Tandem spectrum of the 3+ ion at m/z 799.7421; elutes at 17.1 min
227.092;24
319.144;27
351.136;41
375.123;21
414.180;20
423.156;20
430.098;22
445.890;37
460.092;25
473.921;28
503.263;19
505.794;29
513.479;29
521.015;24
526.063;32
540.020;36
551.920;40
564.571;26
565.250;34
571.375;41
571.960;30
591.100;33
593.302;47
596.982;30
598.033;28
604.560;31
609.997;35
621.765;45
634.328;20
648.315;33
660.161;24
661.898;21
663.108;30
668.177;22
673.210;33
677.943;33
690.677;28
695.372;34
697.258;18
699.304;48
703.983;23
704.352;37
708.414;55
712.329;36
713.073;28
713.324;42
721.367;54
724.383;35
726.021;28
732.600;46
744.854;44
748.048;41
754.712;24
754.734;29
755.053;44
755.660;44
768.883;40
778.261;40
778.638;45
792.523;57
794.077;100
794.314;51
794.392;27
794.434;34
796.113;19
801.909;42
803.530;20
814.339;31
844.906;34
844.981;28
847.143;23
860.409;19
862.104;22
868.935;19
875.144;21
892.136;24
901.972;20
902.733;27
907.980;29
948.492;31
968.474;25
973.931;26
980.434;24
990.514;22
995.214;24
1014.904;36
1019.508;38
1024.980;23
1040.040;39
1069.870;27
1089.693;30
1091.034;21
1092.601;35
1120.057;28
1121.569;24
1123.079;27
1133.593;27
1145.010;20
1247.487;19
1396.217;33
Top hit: HPKTKAFVTHGGANGVYEAIYH
Assignment confidence: 85%
Theoretical neutral mass: 2396.2026 Da
Precursor error: +0.8 ppm
Explained intensity: 10%
Bonds covered: 6 of 21
Precursor neutral mass: 2396.204 Da
Residues whose order the peaks leave open: H1-F7, H10-E18, A19-I20
Peak assignments:
319.144	y2
503.263	y4
505.794	b9^2
744.854	y14^2
794.077	p-NH3^3
794.392	y15^2
1040.040	b20^2
1121.569	b21^2

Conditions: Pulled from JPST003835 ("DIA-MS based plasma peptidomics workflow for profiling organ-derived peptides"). This sample is of Mus musculus origin. Recorded for this sample: material: liver; extract: endogenous peptide extract. Measurement was carried out with no protease digestion. What were the spectra measured on? timsTOF HT.